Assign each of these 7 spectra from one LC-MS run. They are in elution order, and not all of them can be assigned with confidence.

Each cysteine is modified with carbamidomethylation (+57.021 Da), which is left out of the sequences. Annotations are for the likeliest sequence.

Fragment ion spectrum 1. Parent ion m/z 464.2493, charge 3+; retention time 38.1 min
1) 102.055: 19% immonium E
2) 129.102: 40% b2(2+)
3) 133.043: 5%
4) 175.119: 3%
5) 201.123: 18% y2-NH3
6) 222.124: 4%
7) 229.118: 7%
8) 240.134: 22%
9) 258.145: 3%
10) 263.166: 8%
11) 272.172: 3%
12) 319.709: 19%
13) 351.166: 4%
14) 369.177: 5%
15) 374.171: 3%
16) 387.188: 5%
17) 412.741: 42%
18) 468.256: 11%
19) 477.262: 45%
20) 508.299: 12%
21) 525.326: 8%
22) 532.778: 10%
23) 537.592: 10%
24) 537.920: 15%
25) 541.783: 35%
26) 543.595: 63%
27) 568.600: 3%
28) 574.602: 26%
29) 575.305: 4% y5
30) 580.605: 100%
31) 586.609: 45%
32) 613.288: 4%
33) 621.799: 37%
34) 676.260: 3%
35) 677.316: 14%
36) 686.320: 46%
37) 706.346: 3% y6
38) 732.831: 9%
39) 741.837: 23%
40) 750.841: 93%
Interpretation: KKVEAEMDLEAK [probable]
Modified residues: none
Backbone bonds with an ion: 3 of 11
Measured neutral mass: 1389.726 Da

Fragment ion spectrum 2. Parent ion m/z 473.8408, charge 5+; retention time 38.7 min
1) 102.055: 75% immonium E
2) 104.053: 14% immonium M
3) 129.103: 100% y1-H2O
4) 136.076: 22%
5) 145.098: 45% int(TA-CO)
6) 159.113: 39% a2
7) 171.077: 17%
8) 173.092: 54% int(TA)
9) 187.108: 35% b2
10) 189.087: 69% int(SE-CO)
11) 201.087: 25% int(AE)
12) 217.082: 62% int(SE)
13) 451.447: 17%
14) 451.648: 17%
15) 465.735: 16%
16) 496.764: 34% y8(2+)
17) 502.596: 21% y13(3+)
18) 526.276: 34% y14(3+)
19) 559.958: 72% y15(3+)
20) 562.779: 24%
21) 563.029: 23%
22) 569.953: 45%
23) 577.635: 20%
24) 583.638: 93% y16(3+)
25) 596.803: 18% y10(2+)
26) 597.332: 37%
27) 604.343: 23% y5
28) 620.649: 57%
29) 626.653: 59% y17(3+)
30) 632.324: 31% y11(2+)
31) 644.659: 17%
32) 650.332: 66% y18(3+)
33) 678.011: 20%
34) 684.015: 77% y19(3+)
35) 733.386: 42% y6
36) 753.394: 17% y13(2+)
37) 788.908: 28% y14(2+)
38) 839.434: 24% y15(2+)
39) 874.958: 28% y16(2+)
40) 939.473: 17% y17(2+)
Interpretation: VSETAEATANKAAEMKEATREK [secure]
Modified residues: none
Backbone bonds with an ion: 13 of 21
Measured neutral mass: 2364.168 Da

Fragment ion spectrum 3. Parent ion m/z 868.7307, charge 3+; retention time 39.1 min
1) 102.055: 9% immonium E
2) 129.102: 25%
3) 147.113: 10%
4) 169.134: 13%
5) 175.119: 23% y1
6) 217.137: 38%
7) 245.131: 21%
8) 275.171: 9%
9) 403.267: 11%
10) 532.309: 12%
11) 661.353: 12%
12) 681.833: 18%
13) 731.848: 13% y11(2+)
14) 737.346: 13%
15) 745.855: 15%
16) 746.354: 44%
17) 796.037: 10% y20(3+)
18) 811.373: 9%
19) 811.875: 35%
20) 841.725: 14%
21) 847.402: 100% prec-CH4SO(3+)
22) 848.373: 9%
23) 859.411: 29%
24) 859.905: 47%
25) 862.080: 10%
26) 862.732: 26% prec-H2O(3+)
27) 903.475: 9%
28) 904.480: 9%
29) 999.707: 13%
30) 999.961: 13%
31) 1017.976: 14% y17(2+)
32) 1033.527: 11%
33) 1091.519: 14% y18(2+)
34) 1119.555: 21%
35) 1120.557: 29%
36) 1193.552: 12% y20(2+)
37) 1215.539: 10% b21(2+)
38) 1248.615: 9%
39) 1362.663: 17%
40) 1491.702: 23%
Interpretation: AM[Oxidation]GFFTGGNKDQTREEEEETRR [uncertain]
Measured neutral mass: 2603.170 Da
Probable second peptide in the scan: IMENQSEELEEKQK, charge 2, m/z 867.91; its peaks: y1 147.11, b2 245.13, y2 275.17, y3 403.27, y4 532.31, y5 661.35, y7 903.48, y9 1119.56

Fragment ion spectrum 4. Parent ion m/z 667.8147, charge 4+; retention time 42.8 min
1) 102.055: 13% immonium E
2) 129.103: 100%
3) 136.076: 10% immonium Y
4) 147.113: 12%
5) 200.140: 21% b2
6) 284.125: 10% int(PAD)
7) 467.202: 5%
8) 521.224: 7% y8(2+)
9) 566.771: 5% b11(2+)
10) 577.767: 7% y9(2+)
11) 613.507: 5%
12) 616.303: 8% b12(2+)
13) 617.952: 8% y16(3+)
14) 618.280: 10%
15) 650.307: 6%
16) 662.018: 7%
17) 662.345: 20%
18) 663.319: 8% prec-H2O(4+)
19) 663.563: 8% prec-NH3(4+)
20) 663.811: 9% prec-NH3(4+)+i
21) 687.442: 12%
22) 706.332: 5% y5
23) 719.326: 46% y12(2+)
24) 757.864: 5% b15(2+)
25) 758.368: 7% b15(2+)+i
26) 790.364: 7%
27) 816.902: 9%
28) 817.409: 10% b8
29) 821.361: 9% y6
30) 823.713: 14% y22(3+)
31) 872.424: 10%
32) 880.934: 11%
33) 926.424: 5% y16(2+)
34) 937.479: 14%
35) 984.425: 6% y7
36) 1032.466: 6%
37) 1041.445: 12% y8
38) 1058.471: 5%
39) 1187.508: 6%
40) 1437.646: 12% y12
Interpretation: AKTSDAKDPM[Oxidation]AVPADLGYDENCKR [probable]
Modified residues: oxidation on M10
Backbone bonds with an ion: 9 of 23
Measured neutral mass: 2667.230 Da

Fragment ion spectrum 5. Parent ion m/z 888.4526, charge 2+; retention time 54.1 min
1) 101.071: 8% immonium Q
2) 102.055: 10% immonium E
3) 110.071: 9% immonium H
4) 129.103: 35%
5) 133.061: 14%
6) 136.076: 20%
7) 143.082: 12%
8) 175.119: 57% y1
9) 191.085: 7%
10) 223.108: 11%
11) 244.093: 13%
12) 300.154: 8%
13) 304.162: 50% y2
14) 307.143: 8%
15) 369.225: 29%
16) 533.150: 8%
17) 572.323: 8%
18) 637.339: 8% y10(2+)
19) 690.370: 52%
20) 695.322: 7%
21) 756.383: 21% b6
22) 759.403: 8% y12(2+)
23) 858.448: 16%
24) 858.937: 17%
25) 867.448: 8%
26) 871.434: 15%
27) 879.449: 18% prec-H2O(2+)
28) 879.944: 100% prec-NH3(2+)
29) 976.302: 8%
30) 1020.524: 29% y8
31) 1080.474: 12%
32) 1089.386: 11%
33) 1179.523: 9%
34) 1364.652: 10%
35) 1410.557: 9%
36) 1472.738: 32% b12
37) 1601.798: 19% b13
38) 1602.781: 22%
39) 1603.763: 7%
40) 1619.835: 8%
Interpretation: [Gln->pyro-Glu]-QFPFPRPPHQKEER [probable]
Modified residues: cyclisation to pyroglutamate on the N-terminus
Backbone bonds with an ion: 5 of 13
Measured neutral mass: 1774.891 Da

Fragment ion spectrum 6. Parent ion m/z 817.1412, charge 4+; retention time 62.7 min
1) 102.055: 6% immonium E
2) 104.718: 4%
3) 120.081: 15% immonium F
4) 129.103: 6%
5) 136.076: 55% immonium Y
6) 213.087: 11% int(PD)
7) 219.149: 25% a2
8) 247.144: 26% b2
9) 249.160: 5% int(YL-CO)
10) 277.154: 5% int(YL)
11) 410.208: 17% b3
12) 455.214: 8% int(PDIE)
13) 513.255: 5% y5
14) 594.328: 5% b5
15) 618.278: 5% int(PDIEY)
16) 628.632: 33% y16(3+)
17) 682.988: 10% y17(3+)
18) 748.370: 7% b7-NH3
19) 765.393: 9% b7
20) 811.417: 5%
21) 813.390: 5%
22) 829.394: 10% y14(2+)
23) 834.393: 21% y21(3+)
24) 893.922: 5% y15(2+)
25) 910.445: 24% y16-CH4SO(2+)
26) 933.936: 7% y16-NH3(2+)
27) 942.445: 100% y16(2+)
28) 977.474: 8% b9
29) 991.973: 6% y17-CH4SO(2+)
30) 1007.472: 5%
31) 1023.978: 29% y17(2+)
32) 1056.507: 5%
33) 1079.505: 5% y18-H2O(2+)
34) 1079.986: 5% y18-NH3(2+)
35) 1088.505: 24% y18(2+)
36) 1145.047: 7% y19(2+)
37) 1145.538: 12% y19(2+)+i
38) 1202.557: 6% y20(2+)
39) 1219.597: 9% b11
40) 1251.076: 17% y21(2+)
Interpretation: VFYLAGNPDIEYPETM[Oxidation]QQQQQQKSHGGR [probable]
Modified residues: oxidation on M16
Backbone bonds with an ion: 12 of 27
Measured neutral mass: 3264.536 Da

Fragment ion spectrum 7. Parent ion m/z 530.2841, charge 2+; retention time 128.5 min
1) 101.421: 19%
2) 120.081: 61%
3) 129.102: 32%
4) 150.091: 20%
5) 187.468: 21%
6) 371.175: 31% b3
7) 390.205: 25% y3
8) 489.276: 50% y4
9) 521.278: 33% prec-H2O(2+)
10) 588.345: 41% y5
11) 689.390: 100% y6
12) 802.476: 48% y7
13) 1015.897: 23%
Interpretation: CPLTVVQSR [secure]
Modified residues: only the fixed ones
Backbone bonds with an ion: 5 of 8
Measured neutral mass: 1058.554 Da

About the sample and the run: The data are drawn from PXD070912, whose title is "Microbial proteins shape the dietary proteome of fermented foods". Sample conditions: material: tempeh; extract: SDS lysate, S-Trap tryptic peptides. Protease used: trypsin. Fragmentation was carried out by HCD, with Orbitrap Exploris 480 as the instrument.